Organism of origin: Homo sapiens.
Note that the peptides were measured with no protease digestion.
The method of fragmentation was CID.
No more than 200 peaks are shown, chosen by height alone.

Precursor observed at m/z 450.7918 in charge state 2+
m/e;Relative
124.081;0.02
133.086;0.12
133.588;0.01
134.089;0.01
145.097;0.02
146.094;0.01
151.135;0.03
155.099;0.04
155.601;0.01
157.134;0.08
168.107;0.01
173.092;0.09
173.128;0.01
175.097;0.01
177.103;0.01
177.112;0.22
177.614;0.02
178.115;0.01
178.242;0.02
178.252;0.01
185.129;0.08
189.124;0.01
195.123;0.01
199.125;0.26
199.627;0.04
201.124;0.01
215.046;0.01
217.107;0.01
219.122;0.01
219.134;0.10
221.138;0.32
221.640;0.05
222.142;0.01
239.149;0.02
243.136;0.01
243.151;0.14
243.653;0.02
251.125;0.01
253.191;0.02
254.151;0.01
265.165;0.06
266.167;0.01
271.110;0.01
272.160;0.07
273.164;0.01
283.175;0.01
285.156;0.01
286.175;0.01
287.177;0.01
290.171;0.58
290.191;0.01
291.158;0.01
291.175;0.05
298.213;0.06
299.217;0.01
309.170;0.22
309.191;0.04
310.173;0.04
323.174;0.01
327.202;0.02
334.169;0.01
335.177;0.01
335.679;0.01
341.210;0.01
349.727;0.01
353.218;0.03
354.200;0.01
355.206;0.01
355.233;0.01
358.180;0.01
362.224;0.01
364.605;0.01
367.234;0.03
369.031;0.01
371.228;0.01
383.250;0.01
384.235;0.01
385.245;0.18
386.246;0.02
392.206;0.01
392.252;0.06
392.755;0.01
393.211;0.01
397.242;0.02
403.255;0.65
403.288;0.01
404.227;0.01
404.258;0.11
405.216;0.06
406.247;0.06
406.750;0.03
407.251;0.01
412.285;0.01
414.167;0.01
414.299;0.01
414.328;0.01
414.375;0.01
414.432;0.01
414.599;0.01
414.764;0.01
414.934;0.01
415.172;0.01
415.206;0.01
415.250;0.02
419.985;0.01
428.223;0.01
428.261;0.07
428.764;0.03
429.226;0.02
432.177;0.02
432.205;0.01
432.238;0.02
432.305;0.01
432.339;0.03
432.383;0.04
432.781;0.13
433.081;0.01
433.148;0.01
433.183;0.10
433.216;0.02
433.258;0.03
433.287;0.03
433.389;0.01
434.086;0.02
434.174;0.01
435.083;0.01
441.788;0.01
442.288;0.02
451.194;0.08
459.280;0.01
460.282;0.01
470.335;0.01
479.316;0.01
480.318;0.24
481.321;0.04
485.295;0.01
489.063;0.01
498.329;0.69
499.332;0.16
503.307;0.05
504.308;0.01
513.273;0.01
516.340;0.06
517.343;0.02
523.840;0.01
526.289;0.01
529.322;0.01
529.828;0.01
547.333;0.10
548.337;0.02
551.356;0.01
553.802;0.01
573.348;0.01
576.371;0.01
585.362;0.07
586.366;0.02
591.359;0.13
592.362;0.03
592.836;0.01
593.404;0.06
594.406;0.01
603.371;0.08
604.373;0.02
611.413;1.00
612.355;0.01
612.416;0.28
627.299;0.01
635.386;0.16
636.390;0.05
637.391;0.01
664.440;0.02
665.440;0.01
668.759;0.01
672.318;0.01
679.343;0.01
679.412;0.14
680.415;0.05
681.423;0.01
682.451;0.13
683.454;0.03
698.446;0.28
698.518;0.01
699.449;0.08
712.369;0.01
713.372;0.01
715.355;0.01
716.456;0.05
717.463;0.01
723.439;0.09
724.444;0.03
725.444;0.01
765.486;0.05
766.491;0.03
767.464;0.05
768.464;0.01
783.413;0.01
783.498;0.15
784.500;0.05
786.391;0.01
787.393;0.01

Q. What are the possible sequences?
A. ALLSIIATV (confidence 99%)

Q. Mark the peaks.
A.
| m/z | ion |
|---|---|
| 145.097 | int AT-CO |
| 157.134 | a2 |
| 173.092 | int AT |
| 185.129 | b2 |
| 201.124 | y2-H2O |
| 219.134 | y2 |
| 272.160 | y3-H2O |
| 273.164 | y3-H2O 13C |
| 286.175 | int IAT |
| 290.171 | y3 |
| 291.175 | y3 13C |
| 298.213 | b3 |
| 299.217 | b3 13C |
| 367.234 | b4-H2O |
| 385.245 | b4 |
| 386.246 | b4 13C |
| 403.255 | y4 |
| 404.258 | y4 13C |
| 441.788 | precursor-H2O^2 |
| 470.335 | a5 |
| 480.318 | b5-H2O |
| 481.321 | b5-H2O 13C |
| 498.329 | b5 |
| 499.332 | b5 13C |
| 516.340 | y5 |
| 517.343 | y5 13C |
| 585.362 | y6-H2O |
| 586.366 | y6-H2O 13C |
| 593.404 | b6-H2O |
| 594.406 | b6-H2O 13C |
| 603.371 | y6 |
| 604.373 | y6 13C |
| 611.413 | b6 |
| 612.416 | b6 13C |
| 664.440 | b7-H2O |
| 665.440 | b7-H2O 13C |
| 682.451 | b7 |
| 683.454 | b7 13C |
| 698.446 | y7-H2O |
| 699.449 | y7-H2O 13C |
| 716.456 | y7 |
| 717.463 | y7 13C |
| 765.486 | b8-H2O |
| 766.491 | b8-H2O 13C |
| 783.498 | b8 |
| 784.500 | b8 13C |

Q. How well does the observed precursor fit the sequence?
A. Theoretical m/z = 450.7919, thus error = -0.1 ppm.

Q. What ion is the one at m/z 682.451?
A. mz=682.451; ion=b7; description=the first 7 residues (ALLSIIA), charge 1+

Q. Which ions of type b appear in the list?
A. b2, b3, b4, b5, b6, b7 and b8.